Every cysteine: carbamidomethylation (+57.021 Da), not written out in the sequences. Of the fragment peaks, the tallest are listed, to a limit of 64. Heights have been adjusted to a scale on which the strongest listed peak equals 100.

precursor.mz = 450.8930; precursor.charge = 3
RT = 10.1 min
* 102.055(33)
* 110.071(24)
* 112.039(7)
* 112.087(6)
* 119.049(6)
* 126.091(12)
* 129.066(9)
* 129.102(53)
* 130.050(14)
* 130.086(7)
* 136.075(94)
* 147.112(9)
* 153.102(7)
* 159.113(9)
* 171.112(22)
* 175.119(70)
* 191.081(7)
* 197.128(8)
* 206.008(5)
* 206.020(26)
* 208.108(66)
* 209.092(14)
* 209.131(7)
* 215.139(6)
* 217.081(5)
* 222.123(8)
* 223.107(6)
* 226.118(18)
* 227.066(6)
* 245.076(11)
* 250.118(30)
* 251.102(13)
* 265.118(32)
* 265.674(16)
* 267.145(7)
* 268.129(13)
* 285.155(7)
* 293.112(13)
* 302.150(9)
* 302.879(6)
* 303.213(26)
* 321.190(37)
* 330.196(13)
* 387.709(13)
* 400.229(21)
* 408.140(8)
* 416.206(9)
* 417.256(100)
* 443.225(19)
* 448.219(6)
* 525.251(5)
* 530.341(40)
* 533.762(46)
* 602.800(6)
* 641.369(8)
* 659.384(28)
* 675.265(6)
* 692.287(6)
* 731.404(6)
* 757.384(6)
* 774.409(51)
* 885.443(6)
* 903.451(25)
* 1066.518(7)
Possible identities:
1. [+42.0106]-NKYEDEINKR - 95%
Calculated mass: 1349.6575 Da
Explained intensity: 66%
Bond coverage: 8 of 9
Observed mass: 1349.657 Da
Peak assignments: 417.26 -> y3, 136.08 -> immonium Y, 175.12 -> y1, 774.41 -> y6, 533.76 -> y8²⁺, 530.34 -> y4, 321.19 -> y5-H2O²⁺, 102.06 -> immonium E, 265.12 -> int(YE-CO), 659.38 -> y5, 303.21 -> y2, 903.45 -> y7, 400.23 -> y3-NH3, 443.23 -> y7-H2O²⁺, 265.67 -> y4²⁺, 293.11 -> int(YE), 330.20 -> y5²⁺, 387.71 -> y6²⁺, 268.13 -> b2-NH3, 245.08 -> int(ED), 129.07 -> a1, 641.37 -> y5-H2O, 408.14 -> int(YED), 285.16 -> b2, 209.13 -> y3²⁺, 1066.52 -> y8, 267.15 -> b2-H2O, 675.27 -> b5-NH3, 448.22 -> b3, 227.07 -> int(ED-H2O), 692.29 -> b5, 885.44 -> y7-H2O, 112.09 -> immonium R-NH3, 757.38 -> y6-NH3, 525.25 -> y8-NH3²⁺, 217.08 -> int(ED-CO)

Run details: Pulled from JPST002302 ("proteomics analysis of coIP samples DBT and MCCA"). The sample originates from Mus musculus. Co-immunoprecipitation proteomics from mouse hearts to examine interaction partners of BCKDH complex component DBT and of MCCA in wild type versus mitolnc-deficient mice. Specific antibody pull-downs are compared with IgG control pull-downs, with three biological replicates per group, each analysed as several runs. The sample: treatment: IgG control pull-down. The peptides come from proteins digested with trypsin. Spectra were acquired by HCD fragmentation; the instrument was Q Exactive.